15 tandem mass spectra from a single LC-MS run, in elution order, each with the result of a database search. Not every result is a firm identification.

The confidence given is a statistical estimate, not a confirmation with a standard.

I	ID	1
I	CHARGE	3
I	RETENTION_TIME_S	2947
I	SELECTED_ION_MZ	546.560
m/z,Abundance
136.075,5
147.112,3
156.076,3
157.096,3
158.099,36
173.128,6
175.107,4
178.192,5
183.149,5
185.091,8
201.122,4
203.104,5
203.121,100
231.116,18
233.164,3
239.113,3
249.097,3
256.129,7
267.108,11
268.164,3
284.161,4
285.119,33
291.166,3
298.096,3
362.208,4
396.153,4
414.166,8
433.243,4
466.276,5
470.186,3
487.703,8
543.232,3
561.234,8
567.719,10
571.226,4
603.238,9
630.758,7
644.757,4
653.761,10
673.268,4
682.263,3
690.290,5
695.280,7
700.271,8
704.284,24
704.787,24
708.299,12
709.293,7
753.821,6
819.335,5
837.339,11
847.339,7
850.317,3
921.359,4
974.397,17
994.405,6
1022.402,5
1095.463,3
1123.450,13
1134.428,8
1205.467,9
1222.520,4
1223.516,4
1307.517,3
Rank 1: MVTTAC(+57.02)HEFFEHE
Confidence: high
Ion assignments: {"int(VT-CO)": 173.128, "int(TT-CO)": 175.107, "int(TT-H2O)": 185.091, "int(VT)": 201.122, "int(TT)": 203.104, "a2": 203.121, "b2": 231.116, "y2-H2O": 267.108, "y2": 285.119, "int(C(+57.02)H)": 298.096, "y3-H2O": 396.153, "y3": 414.166, "y7²⁺": 487.703, "y4": 561.234, "y8²⁺": 567.719, "y9²⁺": 603.238, "y10-H2O²⁺": 644.757, "y10²⁺": 653.761, "y5-H2O": 690.290, "y11-H2O²⁺": 695.280, "y11²⁺": 704.284, "y11²⁺ iso1": 704.787, "y5": 708.299, "y12²⁺": 753.821, "y6-H2O": 819.335, "y6": 837.339, "y7": 974.397, "y8": 1134.428, "y9": 1205.467}

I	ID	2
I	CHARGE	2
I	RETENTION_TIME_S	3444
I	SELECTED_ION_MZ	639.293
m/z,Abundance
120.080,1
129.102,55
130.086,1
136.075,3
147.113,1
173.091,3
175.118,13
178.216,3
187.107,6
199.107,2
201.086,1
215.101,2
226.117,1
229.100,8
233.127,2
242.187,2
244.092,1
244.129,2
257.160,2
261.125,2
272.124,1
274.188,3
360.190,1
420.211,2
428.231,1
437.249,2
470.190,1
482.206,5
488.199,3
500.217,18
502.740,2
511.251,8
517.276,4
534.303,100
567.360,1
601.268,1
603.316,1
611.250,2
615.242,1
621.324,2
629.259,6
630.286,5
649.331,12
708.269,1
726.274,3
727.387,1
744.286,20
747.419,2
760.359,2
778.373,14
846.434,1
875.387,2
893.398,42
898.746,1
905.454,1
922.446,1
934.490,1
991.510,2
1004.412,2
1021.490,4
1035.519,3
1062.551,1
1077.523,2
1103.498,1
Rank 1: C(+39.99)LKDEDPYVR
Confidence: medium
Ion assignments: {"immonium Y": 136.075, "y1": 175.118, "a2": 229.100, "int(PY-CO)": 233.127, "int(LK)": 242.187, "int(KD)": 244.129, "y2-NH3": 257.160, "int(PY)": 261.125, "y2": 274.188, "int(PYV)": 360.190, "y3": 437.249, "b4-H2O": 482.206, "int(KDED)": 488.199, "b4": 500.217, "y8-NH3²⁺": 502.740, "y8²⁺": 511.251, "y4-NH3": 517.276, "y4": 534.303, "a5": 601.268, "b5-H2O": 611.250, "b5": 629.259, "precursor-H2O²⁺": 630.286, "y5": 649.331, "b6-H2O": 726.274, "b6": 744.286, "y6-H2O": 760.359, "y6": 778.373, "y7-H2O": 875.387, "y7": 893.398, "y8": 1021.490}

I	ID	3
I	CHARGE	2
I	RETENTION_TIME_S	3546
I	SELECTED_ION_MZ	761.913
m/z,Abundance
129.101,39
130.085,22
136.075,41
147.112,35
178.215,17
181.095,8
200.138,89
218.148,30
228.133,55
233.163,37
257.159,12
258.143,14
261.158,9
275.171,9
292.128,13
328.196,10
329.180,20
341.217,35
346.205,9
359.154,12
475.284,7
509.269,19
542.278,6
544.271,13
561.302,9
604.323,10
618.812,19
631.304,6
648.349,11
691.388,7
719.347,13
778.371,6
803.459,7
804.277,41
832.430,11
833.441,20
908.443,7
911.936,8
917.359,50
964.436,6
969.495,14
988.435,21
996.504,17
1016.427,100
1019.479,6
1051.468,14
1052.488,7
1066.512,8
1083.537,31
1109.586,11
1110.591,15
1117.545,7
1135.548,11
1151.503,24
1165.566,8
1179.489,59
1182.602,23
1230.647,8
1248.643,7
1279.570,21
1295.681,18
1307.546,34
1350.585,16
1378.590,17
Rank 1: NILVNHLDESLQK
Confidence: high
Ion assignments: {"y1-H2O": 129.101, "y1-NH3": 130.085, "y1": 147.112, "a2": 200.138, "b2": 228.133, "y2-H2O": 257.159, "y2-NH3": 258.143, "y2": 275.171, "int(SLQ)": 329.180, "b3": 341.217, "y4": 475.284, "y9²⁺": 542.278, "y5": 604.323, "y11²⁺": 648.349, "b6": 691.388, "y6": 719.347, "y7": 832.430, "y8": 969.495, "y9-NH3": 1066.512, "y9": 1083.537, "b10-H2O": 1117.545, "b10": 1135.548, "y10-NH3": 1165.566, "y10": 1182.602, "b11-H2O": 1230.647, "b11": 1248.643, "y11": 1295.681}

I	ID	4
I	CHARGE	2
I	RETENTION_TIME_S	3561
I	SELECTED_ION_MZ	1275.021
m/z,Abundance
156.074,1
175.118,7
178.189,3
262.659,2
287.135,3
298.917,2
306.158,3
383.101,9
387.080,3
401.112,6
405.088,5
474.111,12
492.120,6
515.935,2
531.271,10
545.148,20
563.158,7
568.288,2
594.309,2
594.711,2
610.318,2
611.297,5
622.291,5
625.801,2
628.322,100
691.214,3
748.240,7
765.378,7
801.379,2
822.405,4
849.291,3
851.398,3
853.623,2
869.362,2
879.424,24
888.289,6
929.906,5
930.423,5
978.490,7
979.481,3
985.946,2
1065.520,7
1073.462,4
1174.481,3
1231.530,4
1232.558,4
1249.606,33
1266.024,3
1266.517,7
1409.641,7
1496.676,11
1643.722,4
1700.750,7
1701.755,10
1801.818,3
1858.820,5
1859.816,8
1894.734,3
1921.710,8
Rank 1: C(+39.99)TC(+57.02)SAQGTGFSC(+57.02)PSSVGGHPPQMR
Confidence: medium
Ion assignments: {"y1": 175.118, "int(SAQ)": 287.135, "y2": 306.158, "b3-H2O": 387.080, "b3": 405.088, "b4-H2O": 474.111, "b4": 492.120, "y4": 531.271, "b5-H2O": 545.148, "b5": 563.158, "y5-NH3": 611.297, "y5": 628.322, "b6": 691.214, "b7": 748.240, "y6": 765.378, "y7": 822.405, "b8": 849.291, "y8": 879.424, "b9-H2O": 888.289, "y18²⁺": 929.906, "y9": 978.490, "y10": 1065.520, "y12": 1249.606, "precursor-H2O²⁺": 1266.024, "precursor-NH3²⁺": 1266.517, "y13": 1409.641, "y14": 1496.676, "y15": 1643.722, "y16": 1700.750, "y16 iso1": 1701.755, "y17": 1801.818, "y18": 1858.820, "y18 iso1": 1859.816, "b19": 1921.710}

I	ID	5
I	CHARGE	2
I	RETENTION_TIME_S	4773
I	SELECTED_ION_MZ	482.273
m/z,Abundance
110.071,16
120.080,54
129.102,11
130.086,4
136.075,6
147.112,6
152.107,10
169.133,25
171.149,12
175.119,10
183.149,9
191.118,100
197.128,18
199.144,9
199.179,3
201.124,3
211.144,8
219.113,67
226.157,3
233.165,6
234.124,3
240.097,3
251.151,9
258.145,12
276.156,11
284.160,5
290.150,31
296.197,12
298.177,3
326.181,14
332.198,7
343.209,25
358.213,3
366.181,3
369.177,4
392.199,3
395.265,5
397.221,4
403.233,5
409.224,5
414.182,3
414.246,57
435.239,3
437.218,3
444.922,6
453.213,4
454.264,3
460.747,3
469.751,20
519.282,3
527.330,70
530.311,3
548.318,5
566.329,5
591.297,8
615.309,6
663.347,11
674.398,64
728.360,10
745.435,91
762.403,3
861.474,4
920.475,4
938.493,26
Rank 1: AFAFLAPAR
Confidence: high
Ion assignments: {"immonium F": 120.080, "y1": 175.119, "a2": 191.118, "b2": 219.113, "b3": 290.150, "y3-NH3": 326.181, "int(AFL)": 332.198, "y3": 343.209, "int(FAF)": 366.181, "y4-NH3": 397.221, "int(AFLA)": 403.233, "a4": 409.224, "y4": 414.246, "b4": 437.218, "y5": 527.330, "y6": 674.398, "y7": 745.435}

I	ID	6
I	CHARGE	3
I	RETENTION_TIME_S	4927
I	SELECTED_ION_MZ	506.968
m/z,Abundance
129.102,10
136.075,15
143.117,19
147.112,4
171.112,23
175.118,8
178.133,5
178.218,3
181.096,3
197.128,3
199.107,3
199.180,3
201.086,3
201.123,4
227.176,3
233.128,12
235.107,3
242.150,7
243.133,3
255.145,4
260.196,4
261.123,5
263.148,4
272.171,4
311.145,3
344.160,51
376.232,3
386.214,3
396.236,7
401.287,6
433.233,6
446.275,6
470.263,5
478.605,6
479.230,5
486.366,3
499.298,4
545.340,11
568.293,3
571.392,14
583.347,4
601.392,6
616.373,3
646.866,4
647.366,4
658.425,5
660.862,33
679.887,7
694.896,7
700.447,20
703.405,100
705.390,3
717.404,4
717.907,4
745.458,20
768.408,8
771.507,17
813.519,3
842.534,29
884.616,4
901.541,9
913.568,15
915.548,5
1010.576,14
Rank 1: ILS(-18.01)GRPPLGFLNPR
Confidence: fairly high
Ion assignments: {"y1": 175.118, "a2": 199.180, "b2": 227.176, "y2-NH3": 255.145, "y2": 272.171, "y3": 386.214, "int(LS(-18.01)GR)": 396.236, "y4": 499.298, "y12²⁺": 646.866, "y12²⁺ iso1": 647.366, "y13-NH3²⁺": 694.896, "y13²⁺": 703.405, "y9": 1010.576}

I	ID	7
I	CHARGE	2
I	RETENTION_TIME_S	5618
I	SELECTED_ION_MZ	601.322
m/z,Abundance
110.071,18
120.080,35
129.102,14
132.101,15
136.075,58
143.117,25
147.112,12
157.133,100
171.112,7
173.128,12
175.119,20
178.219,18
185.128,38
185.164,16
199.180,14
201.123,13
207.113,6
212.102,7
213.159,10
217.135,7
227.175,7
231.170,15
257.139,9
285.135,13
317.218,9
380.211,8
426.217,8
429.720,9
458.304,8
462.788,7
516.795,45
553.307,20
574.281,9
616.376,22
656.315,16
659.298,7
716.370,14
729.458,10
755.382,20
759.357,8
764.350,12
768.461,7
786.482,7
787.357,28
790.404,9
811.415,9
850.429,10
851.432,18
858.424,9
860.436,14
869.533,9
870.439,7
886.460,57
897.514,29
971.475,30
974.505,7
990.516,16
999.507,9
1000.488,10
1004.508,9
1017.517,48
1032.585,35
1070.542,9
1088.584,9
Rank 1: ALMGLYHGQVL
Confidence: high
Ion assignments: {"immonium H": 110.071, "y1": 132.101, "immonium Y": 136.075, "a2": 157.133, "b2": 185.128, "y2-H2O": 213.159, "y2": 231.170, "y5": 553.307, "y6": 716.370, "b9": 971.475, "y9-NH3": 1000.488, "y9": 1017.517, "b10": 1070.542}

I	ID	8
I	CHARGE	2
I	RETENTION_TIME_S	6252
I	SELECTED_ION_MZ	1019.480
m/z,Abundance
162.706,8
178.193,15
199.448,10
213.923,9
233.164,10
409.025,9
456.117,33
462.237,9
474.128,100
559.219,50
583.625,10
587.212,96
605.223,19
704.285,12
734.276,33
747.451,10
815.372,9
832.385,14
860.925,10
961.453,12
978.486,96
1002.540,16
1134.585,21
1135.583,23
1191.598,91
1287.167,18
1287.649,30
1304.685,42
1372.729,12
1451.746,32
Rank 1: C(+57.02)N(-17.03)TDIFIGGVPNYDDVKK
Confidence: low
Ion assignments: {"b4-H2O": 456.117, "b4": 474.128, "a5": 559.219, "b5": 587.212, "int(PNYDD)": 605.223, "int(PNYDDV)": 704.285, "b6": 734.276, "y8-NH3": 961.453, "y8": 978.486, "y10": 1134.585, "y10 iso1": 1135.583, "y11": 1191.598, "y12-NH3": 1287.649, "y12": 1304.685, "y13": 1451.746}

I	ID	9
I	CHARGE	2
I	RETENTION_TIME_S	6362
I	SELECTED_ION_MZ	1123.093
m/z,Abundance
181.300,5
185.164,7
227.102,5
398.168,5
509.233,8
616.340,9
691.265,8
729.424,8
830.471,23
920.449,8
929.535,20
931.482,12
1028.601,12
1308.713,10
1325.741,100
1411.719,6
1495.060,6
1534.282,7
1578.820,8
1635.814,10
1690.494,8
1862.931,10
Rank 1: VLNGPEGD(-18.01)GVPEAVVTLNNQIK
Confidence: very low
Ion assignments: {"a2": 185.164, "int(PE)": 227.102, "int(NGPE)": 398.168, "y5": 616.340, "y6": 729.424, "y7": 830.471, "b10": 920.449, "y8": 929.535, "y18²⁺": 931.482, "y9": 1028.601, "y12-NH3": 1308.713, "y12": 1325.741}

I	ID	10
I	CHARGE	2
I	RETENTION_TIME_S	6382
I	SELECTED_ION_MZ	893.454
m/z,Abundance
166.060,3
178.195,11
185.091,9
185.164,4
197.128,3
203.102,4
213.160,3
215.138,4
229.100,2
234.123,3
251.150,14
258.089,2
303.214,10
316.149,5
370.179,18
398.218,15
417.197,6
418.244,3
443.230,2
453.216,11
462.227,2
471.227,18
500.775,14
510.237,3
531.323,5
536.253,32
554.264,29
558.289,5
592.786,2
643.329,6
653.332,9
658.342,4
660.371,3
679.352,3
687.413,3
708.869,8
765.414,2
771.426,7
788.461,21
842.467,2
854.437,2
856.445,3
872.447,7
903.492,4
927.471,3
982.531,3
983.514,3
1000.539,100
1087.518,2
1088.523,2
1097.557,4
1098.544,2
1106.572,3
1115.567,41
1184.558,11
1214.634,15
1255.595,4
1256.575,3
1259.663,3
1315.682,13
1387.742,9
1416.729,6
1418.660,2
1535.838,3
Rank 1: C(+39.99)ILTTVDPDTGVIDRK
Confidence: medium
Ion assignments: {"int(TT-H2O)": 185.091, "int(VI-CO)": 185.164, "int(LT-H2O)": 197.128, "int(TT)": 203.102, "int(VI)": 213.160, "int(LT)": 215.138, "a2": 229.100, "y2": 303.214, "int(TVD)": 316.149, "b3": 370.179, "int(TTVD)": 417.197, "y3": 418.244, "a4": 443.230, "b4-H2O": 453.216, "b4": 471.227, "y9²⁺": 500.775, "y4": 531.323, "b5-H2O": 554.264, "y10²⁺": 558.289, "b6-H2O": 653.332, "y12²⁺": 658.342, "y6": 687.413, "y13²⁺": 708.869, "y14²⁺": 765.414, "y7": 788.461, "y8": 903.492, "y9-H2O": 982.531, "y9-NH3": 983.514, "y9": 1000.539, "y10-H2O": 1097.557, "y10-NH3": 1098.544, "y10": 1115.567, "y11": 1214.634, "b12": 1255.595, "y12": 1315.682, "y13": 1416.729}

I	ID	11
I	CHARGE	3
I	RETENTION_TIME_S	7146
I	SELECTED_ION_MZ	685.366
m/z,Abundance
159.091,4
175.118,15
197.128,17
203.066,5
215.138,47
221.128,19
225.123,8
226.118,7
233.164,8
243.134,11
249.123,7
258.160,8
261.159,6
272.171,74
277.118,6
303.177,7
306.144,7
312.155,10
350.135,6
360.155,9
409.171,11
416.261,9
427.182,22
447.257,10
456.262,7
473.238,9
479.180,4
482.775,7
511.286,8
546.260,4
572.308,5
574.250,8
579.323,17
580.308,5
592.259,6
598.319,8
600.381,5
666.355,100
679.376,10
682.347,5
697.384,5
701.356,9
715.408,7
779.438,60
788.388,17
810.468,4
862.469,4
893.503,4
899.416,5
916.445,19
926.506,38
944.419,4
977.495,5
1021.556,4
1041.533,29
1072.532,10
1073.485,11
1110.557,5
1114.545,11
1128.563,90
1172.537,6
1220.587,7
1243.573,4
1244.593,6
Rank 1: PQTLASVLTAGVQSSLNDPR
Confidence: high
Ion assignments: {"y1": 175.118, "b2": 226.118, "y2": 272.171, "b5": 511.286, "b6-H2O": 580.308, "b6": 598.319, "b7": 697.384, "y6": 701.356, "y7": 788.388, "b8": 810.468, "b9-H2O": 893.503, "y8-NH3": 899.416, "y8": 916.445, "b11-H2O": 1021.556, "y10": 1072.532}

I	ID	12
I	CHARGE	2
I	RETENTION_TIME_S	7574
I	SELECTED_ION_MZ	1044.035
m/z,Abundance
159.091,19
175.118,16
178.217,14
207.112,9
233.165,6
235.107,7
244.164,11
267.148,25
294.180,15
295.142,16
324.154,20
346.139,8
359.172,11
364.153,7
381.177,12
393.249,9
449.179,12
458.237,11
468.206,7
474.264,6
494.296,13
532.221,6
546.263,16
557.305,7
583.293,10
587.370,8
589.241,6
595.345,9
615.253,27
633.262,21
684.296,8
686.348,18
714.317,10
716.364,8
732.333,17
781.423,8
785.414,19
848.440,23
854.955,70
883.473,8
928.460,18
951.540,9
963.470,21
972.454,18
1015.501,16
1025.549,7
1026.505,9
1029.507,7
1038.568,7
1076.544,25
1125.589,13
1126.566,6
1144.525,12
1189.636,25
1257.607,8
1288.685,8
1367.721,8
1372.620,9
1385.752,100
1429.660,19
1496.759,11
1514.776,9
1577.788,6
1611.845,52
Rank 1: SFSGPPEPVLLDSSSILADR
Confidence: high
Ion assignments: {"y1": 175.118, "a2": 207.112, "b2": 235.107, "int(PPE)": 324.154, "int(GPPE)": 381.177, "y4": 474.264, "b7-H2O": 684.296, "y8": 848.440, "y16²⁺": 854.955, "y17²⁺": 883.473, "y9": 963.470, "y10": 1076.544, "y11": 1189.636, "y13": 1385.752, "y15": 1611.845}

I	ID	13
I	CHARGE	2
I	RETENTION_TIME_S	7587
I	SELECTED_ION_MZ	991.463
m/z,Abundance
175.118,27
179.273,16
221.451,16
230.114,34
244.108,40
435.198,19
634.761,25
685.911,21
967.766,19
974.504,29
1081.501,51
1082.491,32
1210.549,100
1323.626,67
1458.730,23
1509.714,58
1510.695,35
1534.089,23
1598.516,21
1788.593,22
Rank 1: GWTQWIEGD(-18.01)ELHLEMR
Confidence: very low
Ion assignments: {"y1": 175.118, "int(TQ)": 230.114, "b2": 244.108, "y3": 435.198, "y9": 1081.501, "y10": 1210.549, "y11": 1323.626, "y12": 1509.714}

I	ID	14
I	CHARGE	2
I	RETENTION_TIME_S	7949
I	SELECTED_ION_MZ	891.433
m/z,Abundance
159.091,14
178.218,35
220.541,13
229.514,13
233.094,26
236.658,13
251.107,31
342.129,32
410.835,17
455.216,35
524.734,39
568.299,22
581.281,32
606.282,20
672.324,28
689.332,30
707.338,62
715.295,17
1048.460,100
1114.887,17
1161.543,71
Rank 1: GGFKDTTPDELLSAVMT
Confidence: fairly high
Ion assignments: {"y2-H2O": 233.094, "y2": 251.107, "int(PDE)": 342.129, "int(PDEL)": 455.216, "b10²⁺": 524.734, "int(PDELL)": 568.299, "b11²⁺": 581.281, "b13-H2O²⁺": 672.324, "b7-H2O": 689.332, "b7": 707.338, "b10": 1048.460, "b11": 1161.543}

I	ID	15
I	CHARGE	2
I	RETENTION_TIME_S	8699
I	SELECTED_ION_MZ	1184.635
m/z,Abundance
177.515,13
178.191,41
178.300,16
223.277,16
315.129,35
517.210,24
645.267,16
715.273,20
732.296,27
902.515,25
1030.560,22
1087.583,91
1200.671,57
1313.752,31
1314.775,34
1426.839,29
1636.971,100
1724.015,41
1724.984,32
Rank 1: N(+0.98)AQMAQSPILLLGGAASTLLQNR
Confidence: medium
Alternative assignments: NAQ(+0.98)MAQSPILLLGGAASTLLQNR - very low
Positional isomers that this scan does not fully resolve.
Ion assignments (top candidate): {"b3": 315.129, "b5": 517.210, "b6": 645.267, "b7-NH3": 715.273, "b7": 732.296, "y8": 902.515, "y10": 1030.560, "y11": 1087.583, "y12": 1200.671, "y13": 1313.752, "y14": 1426.839, "y16": 1636.971, "y17": 1724.015}

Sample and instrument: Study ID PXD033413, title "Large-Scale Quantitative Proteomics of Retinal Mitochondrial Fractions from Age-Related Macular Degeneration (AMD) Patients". Taxon: Homo sapiens. Recorded for this sample: material: retinal pigment epithelium, organelle-enriched fraction; clinical group: early AMD (Minnesota Grading System stage 2). The peptides result from digestion with trypsin. The data come from Orbitrap Fusion Lumos.